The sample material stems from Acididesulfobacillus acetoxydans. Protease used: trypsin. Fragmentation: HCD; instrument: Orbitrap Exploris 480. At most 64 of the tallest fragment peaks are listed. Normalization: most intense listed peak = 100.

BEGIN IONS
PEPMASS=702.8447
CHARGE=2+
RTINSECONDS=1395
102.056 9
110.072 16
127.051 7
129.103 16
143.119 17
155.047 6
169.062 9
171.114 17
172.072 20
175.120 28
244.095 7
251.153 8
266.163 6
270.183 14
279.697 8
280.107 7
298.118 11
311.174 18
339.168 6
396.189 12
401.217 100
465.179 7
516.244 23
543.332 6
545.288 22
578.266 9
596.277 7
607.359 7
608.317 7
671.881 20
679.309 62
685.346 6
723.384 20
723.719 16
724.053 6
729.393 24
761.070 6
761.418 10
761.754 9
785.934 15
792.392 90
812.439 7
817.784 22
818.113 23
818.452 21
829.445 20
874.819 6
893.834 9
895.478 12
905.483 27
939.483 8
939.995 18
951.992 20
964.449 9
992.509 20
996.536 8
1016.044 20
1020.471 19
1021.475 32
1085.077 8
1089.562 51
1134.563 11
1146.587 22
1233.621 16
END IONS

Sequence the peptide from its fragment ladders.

The precursor appears at m/z 702.8447 with charge 2+; its neutral mass is 1403.675 Da.

y series, read from the C-terminus, beginning at water plus a proton (19.018):
y1 175.120: +156.102 = R
y3 401.217: +226.097 = perhaps E + P (order unknown)
y4 516.244: +115.027 = D
y5 679.309: +163.065 = Y
y6 792.392: +113.083 = L/I
y7 905.483: +113.091 = L/I
y8 992.509: +87.026 = S
y9 1089.562: +97.053 = P
y10 1146.587: +57.025 = G
y11 1233.621: +87.034 = S
Spacing between the final y ion and MH+: 171.06 = perhaps G + N (order unknown)

The steps fix <171.06>SGPSLLYD<226.097>R, where a mass stands for residues that they leave open. Each L may be isoleucine.

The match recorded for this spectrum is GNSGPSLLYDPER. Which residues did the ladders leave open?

GN weighs 171.064, for the gap of 171.06.
PE weighs 226.095, for the gap of 226.097.
Peptide mass: 1403.668 Da (calculated).

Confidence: 99%
Peak labels:
m/z 102.056: immonium E
m/z 155.047: b(2)-NH3
m/z 172.072: b(2)
m/z 175.120: y(1)
m/z 298.118: b(4)-H2O
m/z 401.217: y(3)
m/z 516.244: y(4)
m/z 545.288: y(9)²⁺
m/z 679.309: y(5)
m/z 792.392: y(6)
m/z 905.483: y(7)
m/z 992.509: y(8)
m/z 1089.562: y(9)
m/z 1146.587: y(10)
m/z 1233.621: y(11)